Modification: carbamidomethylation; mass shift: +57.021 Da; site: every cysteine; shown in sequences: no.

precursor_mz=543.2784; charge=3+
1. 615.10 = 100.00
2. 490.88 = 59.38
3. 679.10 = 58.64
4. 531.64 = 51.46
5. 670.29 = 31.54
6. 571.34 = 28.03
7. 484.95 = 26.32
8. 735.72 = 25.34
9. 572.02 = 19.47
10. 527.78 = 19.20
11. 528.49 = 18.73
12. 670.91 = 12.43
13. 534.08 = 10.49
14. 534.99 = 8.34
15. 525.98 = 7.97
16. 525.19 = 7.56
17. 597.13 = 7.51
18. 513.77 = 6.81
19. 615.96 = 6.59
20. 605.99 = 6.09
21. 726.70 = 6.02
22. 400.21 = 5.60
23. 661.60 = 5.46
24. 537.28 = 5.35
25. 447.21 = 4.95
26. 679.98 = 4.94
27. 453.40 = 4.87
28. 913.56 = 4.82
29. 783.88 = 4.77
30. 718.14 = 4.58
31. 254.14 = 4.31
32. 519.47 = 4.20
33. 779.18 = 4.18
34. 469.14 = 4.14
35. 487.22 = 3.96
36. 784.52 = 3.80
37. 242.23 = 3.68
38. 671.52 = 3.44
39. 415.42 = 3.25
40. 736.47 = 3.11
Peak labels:
527.78,y8++
571.34,y9++ +S
615.10,y10++ +S
679.10,y11++ +Q
735.72,y12++ +L
490.88,y12+++
779.18,y13++ +S
487.22,b5
254.14,b3-H2O
484.95,y12-H2O+++ or y12-NH3+++
Shortlist:
1. ASLQSSPQHQELFR | secure
Chemical formula: C70H110N22O23; Calculated monoisotopic mass: 1626.8114 Da; Precursor error: +1.2 ppm; From protein: Very long-chain specific acyl-CoA dehydrogenase, mitochondrial (Acadvl, P50544); Protein positions: 620-633; Organism: Mus musculus; Neutral mass: 1626.813 Da

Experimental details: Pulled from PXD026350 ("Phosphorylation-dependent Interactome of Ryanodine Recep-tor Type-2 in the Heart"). Species sampled: Mus musculus. Recorded for this sample: material: heart ventricle lysate; treatment: anti-RyR2 antibody. Digested with trypsin. For these measurements the instrument was LTQ Orbitrap Discovery and fragmentation was done by CID. The fragment scans are low resolution (about ±0.5 m/z).